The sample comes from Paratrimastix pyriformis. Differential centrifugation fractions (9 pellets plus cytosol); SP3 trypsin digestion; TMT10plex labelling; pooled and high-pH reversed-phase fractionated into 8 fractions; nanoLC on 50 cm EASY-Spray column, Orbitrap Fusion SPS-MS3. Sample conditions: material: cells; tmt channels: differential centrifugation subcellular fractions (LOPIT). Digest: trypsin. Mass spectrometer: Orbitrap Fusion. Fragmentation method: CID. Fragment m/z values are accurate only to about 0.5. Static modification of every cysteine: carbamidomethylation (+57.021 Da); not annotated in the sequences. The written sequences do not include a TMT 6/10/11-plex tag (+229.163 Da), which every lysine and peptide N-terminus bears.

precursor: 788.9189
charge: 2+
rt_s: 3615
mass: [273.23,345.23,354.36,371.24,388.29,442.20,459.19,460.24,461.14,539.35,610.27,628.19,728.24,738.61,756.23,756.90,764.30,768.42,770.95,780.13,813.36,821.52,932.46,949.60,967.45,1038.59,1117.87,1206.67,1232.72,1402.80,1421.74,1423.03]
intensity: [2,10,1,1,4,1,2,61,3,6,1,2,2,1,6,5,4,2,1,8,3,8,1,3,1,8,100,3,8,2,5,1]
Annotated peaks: 371.24 (y3 +PVR); 764.30 (y8); 821.52 (y9 +G); 1117.87 (y12 +PAQ); 1232.72 (y13 +D); 345.23 (b1 +D); 460.24 (b2 +D); 756.23 (b5 +PAQ); 813.36 (b6 +G); 967.45 (b8 +PG); 1038.59 (b9 +A); 1206.67 (b11 +PA); 1402.80 (b13 +PV); 728.24 (a5); 780.13 (precursor-18(2+)); 461.14 (b2 M+1)
Putative peptide: DDPAQGPGAPAPVR (very strong)
Modified residues: only the fixed ones; Calculated monoisotopic mass: 1575.8208 Da; Intensity explained: 86%; Backbone bonds with an ion: 8 of 13; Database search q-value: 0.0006; From protein: BTB domain-containing protein (PAPYR_4962, A0ABQ8UIV8); Protein positions: 396-409; Species: Paratrimastix pyriformis; Measured neutral mass: 1575.823 Da